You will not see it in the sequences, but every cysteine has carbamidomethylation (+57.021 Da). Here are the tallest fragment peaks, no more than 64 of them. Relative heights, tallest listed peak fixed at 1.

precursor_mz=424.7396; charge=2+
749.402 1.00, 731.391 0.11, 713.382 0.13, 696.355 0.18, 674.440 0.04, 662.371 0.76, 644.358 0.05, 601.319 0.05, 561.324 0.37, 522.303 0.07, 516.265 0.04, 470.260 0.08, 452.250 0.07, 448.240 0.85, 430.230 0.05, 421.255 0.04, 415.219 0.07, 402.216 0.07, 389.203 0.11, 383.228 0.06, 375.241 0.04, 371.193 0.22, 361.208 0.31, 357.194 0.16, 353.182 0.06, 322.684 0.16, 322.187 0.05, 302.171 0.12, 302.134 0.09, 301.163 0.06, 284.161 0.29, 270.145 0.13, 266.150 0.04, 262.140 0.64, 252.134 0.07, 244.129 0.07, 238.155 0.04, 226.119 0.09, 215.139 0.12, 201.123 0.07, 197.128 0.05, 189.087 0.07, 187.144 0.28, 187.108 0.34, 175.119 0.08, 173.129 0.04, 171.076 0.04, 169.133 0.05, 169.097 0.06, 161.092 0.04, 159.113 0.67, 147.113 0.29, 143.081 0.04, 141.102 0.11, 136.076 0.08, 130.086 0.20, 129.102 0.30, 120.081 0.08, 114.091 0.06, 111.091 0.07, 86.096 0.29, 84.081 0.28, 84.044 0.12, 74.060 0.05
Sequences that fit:
1. VSTLSVDK - almost certain
Mods: none
Elemental formula: C36H65N9O14
Theoretical neutral mass: 847.4651 Da
Mass error: -0.5 ppm
Share of listed intensity explained: 79%
Backbone bonds with an ion: 7 of 7
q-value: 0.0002
Labelled peaks: {"74.06": "T immonium", "84.08": "K-NH3 immonium", "86.10": "L/I immonium", "129.10": "y1-H2O", "130.09": "y1-NH3", "147.11": "y1", "159.11": "a2", "161.09": "ST-CO internal", "169.10": "b2-H2O", "171.08": "ST-H2O internal", "173.13": "LS-CO internal", "187.11": "b2", "187.14": "TL-CO internal", "189.09": "ST internal", "197.13": "TL-H2O internal", "201.12": "LS internal", "215.14": "TL internal", "244.13": "y2-H2O", "262.14": "y2", "270.15": "b3-H2O", "284.16": "STL-H2O internal", "302.13": "SVD internal", "302.17": "STL internal", "322.68": "y6-H2O++", "361.21": "y3", "383.23": "b4-H2O", "389.20": "STLS internal", "415.22": "LSVD internal", "430.23": "y4-H2O", "448.24": "y4", "470.26": "b5-H2O", "561.32": "y5", "644.36": "y6-H2O", "662.37": "y6", "731.39": "y7-H2O", "749.40": "y7"}

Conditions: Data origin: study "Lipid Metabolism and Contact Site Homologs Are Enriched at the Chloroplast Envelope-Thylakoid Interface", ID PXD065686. The origin of the sample is Lathyrus oleraceus. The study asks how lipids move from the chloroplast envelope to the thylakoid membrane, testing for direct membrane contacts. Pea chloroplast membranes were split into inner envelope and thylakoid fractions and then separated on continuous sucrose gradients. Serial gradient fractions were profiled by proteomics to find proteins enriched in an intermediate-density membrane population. Recorded for this sample: material: chloroplast membrane fraction; extract: sucrose gradient membrane fraction, in-gel tryptic digest. Proteins were subjected to digestion with trypsin. Mass spectrometer: Orbitrap Eclipse.